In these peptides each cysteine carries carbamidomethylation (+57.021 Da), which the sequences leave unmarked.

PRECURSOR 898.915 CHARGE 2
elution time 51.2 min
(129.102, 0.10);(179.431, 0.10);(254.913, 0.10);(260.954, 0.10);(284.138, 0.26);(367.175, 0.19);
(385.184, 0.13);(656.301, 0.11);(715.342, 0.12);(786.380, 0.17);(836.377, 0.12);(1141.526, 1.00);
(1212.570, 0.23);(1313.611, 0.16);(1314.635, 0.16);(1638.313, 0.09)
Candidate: AEPWTAPEEAPSPMAGR
Estimated confidence: high
Mods: none
Formula: C78H117N21O26S
Calculated mass: 1795.8199 Da
Bonds covered: 5 of 16
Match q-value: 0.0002
Protein: DUF6987 domain-containing protein (ASPBRDRAFT_130294, A0A1L9UDQ2)
Taxon: Aspergillus brasiliensis
Neutral mass: 1795.815 Da
Residues the ladder does not order: A1-W4, P7-E9, P11-R17
Annotation: 284.138 -> internal PW | 385.184 -> y8-NH3 2+ | 656.301 -> b6 | 715.342 -> y7 | 786.380 -> y8 | 1141.526 -> y11 | 1212.570 -> y12 | 1313.611 -> y13

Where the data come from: Sample: Aspergillus brasiliensis CBS 101740. Sample conditions: strain: CBS 101740; material: conidia; treatment: untreated control; dose: 0 J/cm2. Digestion of the proteins employed trypsin. The measurements were made on Q Exactive HF.